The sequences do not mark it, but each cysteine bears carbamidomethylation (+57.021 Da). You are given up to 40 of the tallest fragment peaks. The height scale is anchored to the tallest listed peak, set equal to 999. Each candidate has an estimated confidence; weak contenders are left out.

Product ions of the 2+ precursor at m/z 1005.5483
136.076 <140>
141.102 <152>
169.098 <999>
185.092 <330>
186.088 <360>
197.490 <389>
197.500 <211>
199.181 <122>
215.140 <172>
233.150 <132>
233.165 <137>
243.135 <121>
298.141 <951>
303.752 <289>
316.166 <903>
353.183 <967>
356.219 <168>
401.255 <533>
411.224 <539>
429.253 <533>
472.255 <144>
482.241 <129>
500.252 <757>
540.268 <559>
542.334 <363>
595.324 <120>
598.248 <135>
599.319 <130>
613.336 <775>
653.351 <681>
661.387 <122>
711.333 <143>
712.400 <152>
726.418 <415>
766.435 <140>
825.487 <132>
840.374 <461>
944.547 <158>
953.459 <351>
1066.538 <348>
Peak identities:
y2 +LT	233.15
y6	661.39
y9 +VPS	944.55
b2 +NA	186.09
b6	598.25
b7 +L	711.33
b8 +E	840.37
b9 +L	953.46
b10 +I	1066.54
y2-H2O	215.14
Leading candidate: NADPAELELIVPSPAFILT
Certainty: 90%
Modified residues: none | Chemical formula: C93H148N20O29 | Calculated monoisotopic mass: 2009.0721 Da | Cleavages seen: 8 of 18 | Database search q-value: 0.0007 | Protein match: Collagen alpha-3(VI) chain (COL6A3, A0A5F5PTP6) | Precursor neutral mass: 2009.082 Da | Specificity: one end was not made by the enzyme | Residues whose order the peaks leave open: N1-A2, D3-E6, V11-S13, P14-I17, L18-T19

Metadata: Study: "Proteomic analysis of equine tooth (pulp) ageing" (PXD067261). The specimen is from Equus caballus. Recorded for this sample: material: dental pulp of cheek tooth; extract: guanidine hydrochloride extract. The protease here was trypsin. The instrument used was Q Exactive HF.